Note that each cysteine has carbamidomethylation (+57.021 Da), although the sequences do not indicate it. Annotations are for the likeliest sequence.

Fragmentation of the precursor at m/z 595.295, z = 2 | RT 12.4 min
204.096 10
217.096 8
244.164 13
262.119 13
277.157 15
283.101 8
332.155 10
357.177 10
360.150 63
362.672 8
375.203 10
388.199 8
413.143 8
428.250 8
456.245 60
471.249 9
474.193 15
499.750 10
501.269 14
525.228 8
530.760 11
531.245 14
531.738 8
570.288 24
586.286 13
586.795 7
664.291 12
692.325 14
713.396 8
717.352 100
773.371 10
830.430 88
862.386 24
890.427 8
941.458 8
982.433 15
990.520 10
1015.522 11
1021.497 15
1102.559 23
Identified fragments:
  244.16 y2 +PK
  456.25 y4 +PD
  570.29 y5 +N
  717.35 y6 +F
  830.43 y7 +I
  1015.52 y9 +GQ
  1102.56 y10 +S
  360.15 b4
  941.46 y8-NH3
  471.25 y8-NH3^2+
  499.75 y9-NH3^2+
  204.10 a3
  332.16 a4
  586.29 parent-H2O^2+
  262.12 internal FN
  375.20 internal IFN
Best candidate: SSGQIFNPDPK - 99%
Mods: none; Formula: C52H80N14O18; Calculated mass: 1188.5775 Da

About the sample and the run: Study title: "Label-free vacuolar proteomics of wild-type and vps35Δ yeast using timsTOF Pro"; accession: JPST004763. Sample from Saccharomyces cerevisiae. Enzyme: trypsin. The instrument was timsTOF Pro.